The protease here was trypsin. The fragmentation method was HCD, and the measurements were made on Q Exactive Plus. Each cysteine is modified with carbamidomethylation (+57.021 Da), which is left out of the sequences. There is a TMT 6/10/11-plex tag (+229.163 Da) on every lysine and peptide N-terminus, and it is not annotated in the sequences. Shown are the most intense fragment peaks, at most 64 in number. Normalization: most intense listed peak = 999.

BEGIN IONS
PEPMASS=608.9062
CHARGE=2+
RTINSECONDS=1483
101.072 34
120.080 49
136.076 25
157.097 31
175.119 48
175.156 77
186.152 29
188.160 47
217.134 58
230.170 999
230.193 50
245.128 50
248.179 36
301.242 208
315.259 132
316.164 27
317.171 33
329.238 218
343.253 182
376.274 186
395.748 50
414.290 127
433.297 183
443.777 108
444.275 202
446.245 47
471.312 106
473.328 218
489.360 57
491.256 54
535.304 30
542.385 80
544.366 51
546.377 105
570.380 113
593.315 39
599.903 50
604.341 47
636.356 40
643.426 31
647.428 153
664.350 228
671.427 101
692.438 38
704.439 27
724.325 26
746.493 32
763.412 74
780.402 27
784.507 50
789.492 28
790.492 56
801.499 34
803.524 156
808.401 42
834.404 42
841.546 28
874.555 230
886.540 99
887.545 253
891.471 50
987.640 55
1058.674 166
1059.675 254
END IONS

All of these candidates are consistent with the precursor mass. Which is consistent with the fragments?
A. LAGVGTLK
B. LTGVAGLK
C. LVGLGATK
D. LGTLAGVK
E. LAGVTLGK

E
Count the b and y ions that match: 11 for A, 7 for B, 4 for C, 4 for D and 13 for E.

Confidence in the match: almost certain, 99%
Fragment annotation:
- 230.170: tag ion
- 315.259: a1
- 343.253: b1
- 376.274: y1
- 414.290: b2
- 433.297: y2
- 471.312: b3
- 542.385: a4
- 546.377: y3
- 570.380: b4
- 599.903: parent-H2O++
- 647.428: y4
- 671.427: b5
- 746.493: y5
- 784.507: b6
- 803.524: y6
- 874.555: y7
Another precursor seems to contribute: FASEVAGVDDLGTTGR, charge 3, m/z 608.65; its peaks: y1 175.119, y5 491.256, b3 535.304, y6 604.341, b4 664.350, b5 763.412, b7 891.471